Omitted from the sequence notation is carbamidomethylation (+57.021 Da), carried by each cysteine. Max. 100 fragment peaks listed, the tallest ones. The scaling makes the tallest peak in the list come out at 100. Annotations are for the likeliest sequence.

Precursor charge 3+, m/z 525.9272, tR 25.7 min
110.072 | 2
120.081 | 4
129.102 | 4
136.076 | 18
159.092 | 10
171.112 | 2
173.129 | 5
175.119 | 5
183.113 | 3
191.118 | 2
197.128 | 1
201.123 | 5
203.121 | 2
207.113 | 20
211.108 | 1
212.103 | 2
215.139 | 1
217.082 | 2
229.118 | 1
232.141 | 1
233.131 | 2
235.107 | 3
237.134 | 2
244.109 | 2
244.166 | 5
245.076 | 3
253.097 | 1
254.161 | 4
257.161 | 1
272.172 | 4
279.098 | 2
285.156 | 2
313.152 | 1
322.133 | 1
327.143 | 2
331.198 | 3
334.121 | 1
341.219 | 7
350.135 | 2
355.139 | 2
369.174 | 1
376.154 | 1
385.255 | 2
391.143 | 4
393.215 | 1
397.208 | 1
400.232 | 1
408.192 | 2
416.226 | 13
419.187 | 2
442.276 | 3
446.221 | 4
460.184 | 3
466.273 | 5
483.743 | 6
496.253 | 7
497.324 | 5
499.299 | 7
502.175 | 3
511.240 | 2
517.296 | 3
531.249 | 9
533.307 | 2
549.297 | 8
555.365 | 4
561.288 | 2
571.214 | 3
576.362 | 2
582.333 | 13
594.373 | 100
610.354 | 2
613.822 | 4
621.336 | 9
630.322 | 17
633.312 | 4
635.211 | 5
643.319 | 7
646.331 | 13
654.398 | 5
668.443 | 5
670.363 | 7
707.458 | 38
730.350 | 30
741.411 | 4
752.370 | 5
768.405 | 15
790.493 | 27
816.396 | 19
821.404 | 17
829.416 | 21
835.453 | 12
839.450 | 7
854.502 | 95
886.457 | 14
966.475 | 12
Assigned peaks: y2 at 244.166; y3 at 341.219; y3^2 at 171.112; y4 at 497.324; y5 at 594.373; y6 at 707.458; y9^2 at 549.297; y10^2 at 613.822; b2 at 235.107; b3 at 350.135; y1-H2O at 129.102; y7-CH4SO at 790.493; a2 at 207.113; internal DE-CO at 217.082; internal GW at 244.109; internal DE at 245.076; internal PR at 254.161; internal YD at 279.098; internal WM[Oxidation] at 334.121; internal GWM[Oxidation] at 391.143; Y immonium at 136.076; W immonium at 159.092
Match: AYDEGWM[Oxidation]IPRPPK (high, 99%)
Modified residues: oxidation on M7
Precursor mass error: +2.9 ppm
Explained intensity: 36%
Bond coverage: 8 of 12
Neutral mass: 1574.760 Da

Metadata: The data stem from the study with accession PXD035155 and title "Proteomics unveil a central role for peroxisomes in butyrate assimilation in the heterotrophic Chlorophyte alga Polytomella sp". The biological source of the sample is Polytomella sp. SAG 198.80. Conditions of this sample: strain: SAG 198.80; material: cells; medium: HAP medium with acetate (1 gC/L); time: exponential growth phase. The enzyme used for digestion was trypsin. Analysis was carried out on Q Exactive HF.